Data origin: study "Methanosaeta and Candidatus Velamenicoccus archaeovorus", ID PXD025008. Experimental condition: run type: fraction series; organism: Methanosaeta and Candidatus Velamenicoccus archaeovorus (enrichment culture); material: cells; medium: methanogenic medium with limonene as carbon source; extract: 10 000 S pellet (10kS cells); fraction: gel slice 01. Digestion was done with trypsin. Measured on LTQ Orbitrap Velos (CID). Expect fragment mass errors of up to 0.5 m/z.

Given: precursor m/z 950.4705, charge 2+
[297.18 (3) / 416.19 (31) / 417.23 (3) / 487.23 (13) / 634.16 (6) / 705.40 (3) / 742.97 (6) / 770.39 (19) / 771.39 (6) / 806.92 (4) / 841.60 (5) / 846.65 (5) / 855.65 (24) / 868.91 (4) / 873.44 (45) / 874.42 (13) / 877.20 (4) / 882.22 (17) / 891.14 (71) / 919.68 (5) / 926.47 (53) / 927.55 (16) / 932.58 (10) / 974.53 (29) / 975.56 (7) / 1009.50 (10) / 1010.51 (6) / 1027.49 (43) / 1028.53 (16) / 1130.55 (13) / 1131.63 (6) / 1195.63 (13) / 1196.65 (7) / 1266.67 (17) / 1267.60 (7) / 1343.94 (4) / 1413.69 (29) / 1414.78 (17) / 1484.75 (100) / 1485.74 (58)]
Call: AGGHSFGGVGVTPAAFAPQAT (99%)
Elemental formula: C85H126N24O26; Monoisotopic mass: 1898.9275 Da; Precursor error: -0.6 ppm; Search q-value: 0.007; Termini: one end was not made by the enzyme; Stretches of unproven order: A1-V9, G10-V11, P13-A14, P18-Q19
Ions assigned: 416.19 [y4]; 417.23 [y4 isotope]; 487.23 [y5]; 705.40 [y7]; 742.97 [b17++]; 770.39 [b9]; 771.39 [b9 isotope]; 855.65 [b19++]; 873.44 [y9]; 874.42 [y9 isotope]; 891.14 [b20++]; 926.47 [b11]; 927.55 [b11 isotope]; 974.53 [y10]; 975.56 [y10 isotope]; 1009.50 [b12-H2O]; 1027.49 [b12]; 1028.53 [b12 isotope]; 1130.55 [y12]; 1131.63 [y12 isotope]; 1195.63 [b14]; 1196.65 [b14 isotope]; 1266.67 [b15]; 1267.60 [b15 isotope]; 1413.69 [b16]; 1414.78 [b16 isotope]; 1484.75 [b17]; 1485.74 [b17 isotope]